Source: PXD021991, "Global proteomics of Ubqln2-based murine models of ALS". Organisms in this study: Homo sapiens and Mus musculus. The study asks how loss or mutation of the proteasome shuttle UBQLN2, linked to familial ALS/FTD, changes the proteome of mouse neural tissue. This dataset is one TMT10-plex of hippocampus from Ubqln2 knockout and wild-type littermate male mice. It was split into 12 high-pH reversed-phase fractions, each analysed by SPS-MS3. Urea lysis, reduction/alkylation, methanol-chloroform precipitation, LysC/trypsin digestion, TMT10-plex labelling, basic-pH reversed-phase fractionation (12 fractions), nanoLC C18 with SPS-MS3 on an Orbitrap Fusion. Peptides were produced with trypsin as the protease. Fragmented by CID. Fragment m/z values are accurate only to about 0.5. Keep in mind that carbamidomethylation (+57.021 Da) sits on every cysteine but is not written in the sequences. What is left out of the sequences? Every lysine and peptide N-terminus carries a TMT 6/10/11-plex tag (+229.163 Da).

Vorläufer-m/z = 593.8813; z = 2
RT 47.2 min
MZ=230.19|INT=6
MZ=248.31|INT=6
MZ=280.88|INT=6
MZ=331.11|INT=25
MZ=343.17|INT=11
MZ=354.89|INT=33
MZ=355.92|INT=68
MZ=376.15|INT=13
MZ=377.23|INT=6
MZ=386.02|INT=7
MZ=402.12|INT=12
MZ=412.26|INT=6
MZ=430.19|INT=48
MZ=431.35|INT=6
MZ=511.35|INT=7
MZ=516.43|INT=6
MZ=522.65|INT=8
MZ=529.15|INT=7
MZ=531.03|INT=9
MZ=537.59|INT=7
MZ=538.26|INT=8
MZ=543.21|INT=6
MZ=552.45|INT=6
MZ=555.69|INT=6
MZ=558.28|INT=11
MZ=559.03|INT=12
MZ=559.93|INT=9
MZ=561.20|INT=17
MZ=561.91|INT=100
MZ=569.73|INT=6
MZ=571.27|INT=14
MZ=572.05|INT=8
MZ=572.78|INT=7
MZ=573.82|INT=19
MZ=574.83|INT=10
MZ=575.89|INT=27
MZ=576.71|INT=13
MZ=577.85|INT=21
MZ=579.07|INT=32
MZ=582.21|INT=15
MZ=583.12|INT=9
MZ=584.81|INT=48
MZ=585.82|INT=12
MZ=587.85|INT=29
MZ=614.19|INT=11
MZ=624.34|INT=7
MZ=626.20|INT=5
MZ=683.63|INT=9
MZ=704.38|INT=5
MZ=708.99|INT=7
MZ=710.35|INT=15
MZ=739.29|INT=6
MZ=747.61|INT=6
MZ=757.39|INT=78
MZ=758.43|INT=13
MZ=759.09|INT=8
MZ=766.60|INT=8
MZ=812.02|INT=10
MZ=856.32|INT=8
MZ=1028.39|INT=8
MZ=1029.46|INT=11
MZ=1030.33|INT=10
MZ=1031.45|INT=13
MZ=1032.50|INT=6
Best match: TVPVGQK
How sure: 95%
Molecular formula: C48[13C]8H97N11[15N]2O14 | Calculated mass: 1185.7487 Da | Precursor error: -0.6 ppm | Share of listed intensity explained: 29% | Bonds covered: 4 of 6 | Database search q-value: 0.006 | Species: Mus musculus | Measured neutral mass: 1185.748 Da
Ion assignments: 331.11 b1, 376.15 y1, 402.12 a2, 412.26 b2-H2O, 430.19 b2, 431.35 b2 M+1, 543.21 y3-H2O, 561.20 y3, 584.81 p-H2O^2+, 626.20 b4, 757.39 y5, 758.43 y5 M+1, 856.32 y6